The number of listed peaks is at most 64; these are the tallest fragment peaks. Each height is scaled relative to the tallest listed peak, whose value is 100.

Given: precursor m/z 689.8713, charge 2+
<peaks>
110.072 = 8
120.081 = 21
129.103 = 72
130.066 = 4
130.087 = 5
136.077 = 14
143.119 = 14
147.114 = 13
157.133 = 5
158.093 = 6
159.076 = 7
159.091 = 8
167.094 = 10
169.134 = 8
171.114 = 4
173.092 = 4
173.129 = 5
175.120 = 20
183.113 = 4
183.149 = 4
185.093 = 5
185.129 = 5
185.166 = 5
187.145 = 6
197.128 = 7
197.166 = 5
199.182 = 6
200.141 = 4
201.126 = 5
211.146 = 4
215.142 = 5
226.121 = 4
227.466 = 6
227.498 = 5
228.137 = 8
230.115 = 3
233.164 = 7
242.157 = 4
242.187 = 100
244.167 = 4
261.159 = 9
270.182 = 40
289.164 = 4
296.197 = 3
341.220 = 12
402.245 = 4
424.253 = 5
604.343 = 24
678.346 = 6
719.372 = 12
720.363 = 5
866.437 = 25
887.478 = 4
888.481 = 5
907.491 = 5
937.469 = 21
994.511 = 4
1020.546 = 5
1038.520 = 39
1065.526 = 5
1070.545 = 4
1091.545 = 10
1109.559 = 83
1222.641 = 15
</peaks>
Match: [Carbamidomethyl]-VLATAFDTTLGGR
Match probability: 75%
Neutral mass: 1377.728 Da
Peaks accounted for: a2 242.187 | y11 1109.559 | a1 129.103 | b2 270.182 | y10 1038.520 | y8 866.437 | y6 604.343 | y9 937.469 | imm(F) 120.081 | y1 175.120 | y12 1222.641 | internal LG-28 143.119 | b3 341.220 | y7 719.372 | y11-18 1091.545 | internal LGG 228.137 | y1-17 158.093 | b4-18 424.253 | internal LA 185.129 | internal LA-28 157.133 | internal LG 171.114 | internal AT 173.092 | y3 289.164 | y4 402.245

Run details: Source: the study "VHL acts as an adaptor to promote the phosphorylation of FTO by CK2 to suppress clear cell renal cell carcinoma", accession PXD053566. Biological source: Homo sapiens. Proteins were cut into peptides with trypsin. Fragmentation was carried out by HCD, with Q Exactive HF as the instrument.